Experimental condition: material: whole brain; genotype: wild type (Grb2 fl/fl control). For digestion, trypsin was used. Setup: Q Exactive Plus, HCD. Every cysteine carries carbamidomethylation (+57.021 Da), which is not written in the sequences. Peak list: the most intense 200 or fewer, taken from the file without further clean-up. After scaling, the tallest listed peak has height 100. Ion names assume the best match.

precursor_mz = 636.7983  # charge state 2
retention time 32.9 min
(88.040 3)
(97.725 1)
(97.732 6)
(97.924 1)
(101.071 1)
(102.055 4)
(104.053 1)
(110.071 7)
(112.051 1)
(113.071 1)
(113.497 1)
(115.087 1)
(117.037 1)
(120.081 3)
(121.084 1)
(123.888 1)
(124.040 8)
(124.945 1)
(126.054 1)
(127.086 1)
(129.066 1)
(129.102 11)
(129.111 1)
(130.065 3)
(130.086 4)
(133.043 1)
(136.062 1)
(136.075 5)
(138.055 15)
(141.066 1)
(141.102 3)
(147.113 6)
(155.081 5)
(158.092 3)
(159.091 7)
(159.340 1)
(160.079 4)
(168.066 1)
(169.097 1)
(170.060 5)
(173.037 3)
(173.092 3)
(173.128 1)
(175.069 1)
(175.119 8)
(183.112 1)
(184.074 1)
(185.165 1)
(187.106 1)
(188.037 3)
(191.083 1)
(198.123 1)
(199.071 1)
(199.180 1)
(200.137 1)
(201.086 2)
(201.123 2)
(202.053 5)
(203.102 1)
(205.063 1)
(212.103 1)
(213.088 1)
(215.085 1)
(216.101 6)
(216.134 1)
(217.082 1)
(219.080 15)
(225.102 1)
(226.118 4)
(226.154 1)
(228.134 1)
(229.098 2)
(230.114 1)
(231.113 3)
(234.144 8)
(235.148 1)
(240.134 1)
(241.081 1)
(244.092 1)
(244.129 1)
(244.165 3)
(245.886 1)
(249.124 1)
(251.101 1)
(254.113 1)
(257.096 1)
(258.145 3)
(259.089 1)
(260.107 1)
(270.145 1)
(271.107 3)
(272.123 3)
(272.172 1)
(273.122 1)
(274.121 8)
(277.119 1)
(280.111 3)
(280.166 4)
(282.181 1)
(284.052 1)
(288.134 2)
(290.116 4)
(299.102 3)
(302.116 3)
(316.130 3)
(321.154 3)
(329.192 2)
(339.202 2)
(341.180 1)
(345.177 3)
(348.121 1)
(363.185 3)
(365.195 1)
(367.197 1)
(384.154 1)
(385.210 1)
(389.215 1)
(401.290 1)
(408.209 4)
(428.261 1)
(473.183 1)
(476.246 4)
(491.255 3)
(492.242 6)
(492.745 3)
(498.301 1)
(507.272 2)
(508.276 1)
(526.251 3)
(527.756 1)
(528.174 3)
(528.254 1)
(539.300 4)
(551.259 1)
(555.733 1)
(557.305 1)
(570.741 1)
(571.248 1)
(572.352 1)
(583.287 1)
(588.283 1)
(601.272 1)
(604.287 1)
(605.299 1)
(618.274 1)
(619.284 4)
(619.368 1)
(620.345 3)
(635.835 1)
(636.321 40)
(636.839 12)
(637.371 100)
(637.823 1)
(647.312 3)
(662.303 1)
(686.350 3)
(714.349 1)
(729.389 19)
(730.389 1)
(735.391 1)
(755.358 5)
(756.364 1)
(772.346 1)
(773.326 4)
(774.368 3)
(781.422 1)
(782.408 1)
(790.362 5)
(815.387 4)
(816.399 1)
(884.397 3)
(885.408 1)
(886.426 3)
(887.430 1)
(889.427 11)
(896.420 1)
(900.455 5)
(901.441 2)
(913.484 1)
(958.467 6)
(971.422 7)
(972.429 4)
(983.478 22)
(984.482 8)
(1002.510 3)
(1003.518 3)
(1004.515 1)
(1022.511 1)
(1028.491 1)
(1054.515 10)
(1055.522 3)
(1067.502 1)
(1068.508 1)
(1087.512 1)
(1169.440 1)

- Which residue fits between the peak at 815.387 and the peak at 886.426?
  Measured gap 71.039 versus residue mass 71.037: a match to alanine (A).

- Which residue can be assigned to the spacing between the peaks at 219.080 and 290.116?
  The residue matching the gap of 71.036 is alanine (A), residue mass 71.037.

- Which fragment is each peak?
  y1 +R (175.119) | y2 +P (272.172) | y3 +G (329.192) | y4 +V (428.261) | y5 +E (557.305) | y6 +E (686.350) | y7 +E (815.387) | y8 +A (886.426) | y9 +P (983.478) | y9++ (492.242) | y10 +A (1054.515) | y10++ (527.756) | b2 +AM[+15.9949] (219.080) | b3 +A (290.116) | y1-NH3 (158.092) | b2-CH4SO (155.081) | b3-CH4SO (226.118) | a2 (191.083) | internal APA (240.134) | internal M[+15.9949]AP (316.130) | immonium E (102.055) | immonium M (104.053) | y9++ isotope (492.745) | y10++ isotope (528.254) | y8 isotope (887.430) | y9 isotope (984.482) | y10 isotope (1055.522)

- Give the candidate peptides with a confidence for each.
  #1 AM[+15.9949]APAEEEVGPR, secure
Likely co-fragmented peptide: EAALVQQEEEK (2+, m/z 637.32): y1 (147.113) | b2 (201.086) | b3 (272.123) | b4 (385.210) | y6 (790.362) | y7 (889.427) | y8 (1002.510)